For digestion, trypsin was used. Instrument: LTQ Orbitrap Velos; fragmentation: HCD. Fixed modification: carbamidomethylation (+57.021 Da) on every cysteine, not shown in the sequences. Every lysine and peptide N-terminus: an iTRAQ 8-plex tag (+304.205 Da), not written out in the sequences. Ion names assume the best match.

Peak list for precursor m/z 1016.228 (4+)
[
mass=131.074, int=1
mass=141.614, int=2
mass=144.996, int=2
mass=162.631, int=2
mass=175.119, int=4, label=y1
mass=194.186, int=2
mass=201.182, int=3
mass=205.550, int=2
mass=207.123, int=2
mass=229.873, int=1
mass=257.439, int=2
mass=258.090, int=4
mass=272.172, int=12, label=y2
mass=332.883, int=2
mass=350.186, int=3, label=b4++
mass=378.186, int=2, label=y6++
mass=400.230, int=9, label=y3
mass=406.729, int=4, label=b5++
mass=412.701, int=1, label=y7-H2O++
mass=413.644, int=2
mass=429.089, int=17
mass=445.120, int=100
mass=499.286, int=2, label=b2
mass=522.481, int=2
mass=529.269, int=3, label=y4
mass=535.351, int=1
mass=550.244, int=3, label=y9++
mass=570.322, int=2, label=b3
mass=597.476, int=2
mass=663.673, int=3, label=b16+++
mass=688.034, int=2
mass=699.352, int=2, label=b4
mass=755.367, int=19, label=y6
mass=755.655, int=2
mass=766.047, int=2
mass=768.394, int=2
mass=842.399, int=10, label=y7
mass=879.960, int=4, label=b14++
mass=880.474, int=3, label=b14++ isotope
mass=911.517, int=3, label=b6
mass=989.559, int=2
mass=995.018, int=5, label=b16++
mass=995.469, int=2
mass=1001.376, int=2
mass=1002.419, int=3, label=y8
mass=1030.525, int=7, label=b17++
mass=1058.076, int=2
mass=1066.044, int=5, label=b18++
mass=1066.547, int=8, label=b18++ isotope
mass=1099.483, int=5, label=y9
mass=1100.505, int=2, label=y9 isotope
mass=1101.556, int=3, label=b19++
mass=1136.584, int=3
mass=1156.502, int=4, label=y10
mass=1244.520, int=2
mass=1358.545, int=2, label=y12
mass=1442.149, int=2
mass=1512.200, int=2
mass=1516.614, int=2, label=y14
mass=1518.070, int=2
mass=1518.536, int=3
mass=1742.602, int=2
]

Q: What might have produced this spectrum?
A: GHAELVCLSGPHPVTEAAASEGAGTDSGPCSPEEQPR
Confidence: near certain, 99%

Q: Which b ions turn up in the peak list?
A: b2, b3, b4, b5, b6, b14, b16, b17, b18 and b19.

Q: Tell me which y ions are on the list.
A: y1, y2, y3, y4, y6, y7, y8, y9, y10, y12 and y14.

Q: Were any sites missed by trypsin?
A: No.